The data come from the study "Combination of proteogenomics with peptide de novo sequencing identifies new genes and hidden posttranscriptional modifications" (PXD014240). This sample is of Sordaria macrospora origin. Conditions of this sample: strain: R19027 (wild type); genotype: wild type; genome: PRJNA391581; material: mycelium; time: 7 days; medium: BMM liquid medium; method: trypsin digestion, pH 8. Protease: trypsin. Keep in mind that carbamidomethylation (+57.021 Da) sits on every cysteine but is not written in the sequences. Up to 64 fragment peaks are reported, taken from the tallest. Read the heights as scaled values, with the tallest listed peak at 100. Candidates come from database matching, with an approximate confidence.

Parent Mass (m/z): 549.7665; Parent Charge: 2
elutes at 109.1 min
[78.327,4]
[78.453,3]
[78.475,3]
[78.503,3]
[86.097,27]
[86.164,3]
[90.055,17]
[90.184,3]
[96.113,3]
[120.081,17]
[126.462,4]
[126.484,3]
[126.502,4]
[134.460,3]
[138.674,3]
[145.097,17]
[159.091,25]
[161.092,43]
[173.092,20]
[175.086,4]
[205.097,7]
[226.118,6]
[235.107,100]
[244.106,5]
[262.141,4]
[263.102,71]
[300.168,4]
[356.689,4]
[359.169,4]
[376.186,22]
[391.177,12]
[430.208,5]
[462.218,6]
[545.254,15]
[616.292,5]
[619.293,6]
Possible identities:
- DFLWGFATAA - very high
Mods: none
Formula: C54H71N11O14
Calculated mass: 1097.5182 Da
Precursor mass error: +0.2 ppm
Matched intensity: 81%
Cleavages seen: 6 of 9
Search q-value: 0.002
From protein: beta-glucosidase (SMACR_02293, A0A8S8ZHS7)
Position in protein: 6-15
Organism: Sordaria macrospora
Stretches of unproven order: D1-F2, W4-G5, F6-A7
Interpreted peaks: imm(L/I) 86.097; y1 90.055; imm(F) 120.081; int. AT-CO 145.097; imm(W) 159.091; y2 161.092; int. AT 173.092; int. GF 205.097; a2 235.107; y3 262.141; b2 263.102; b3 376.186; int. WGF 391.177; int. WGFA 462.218; b5 619.293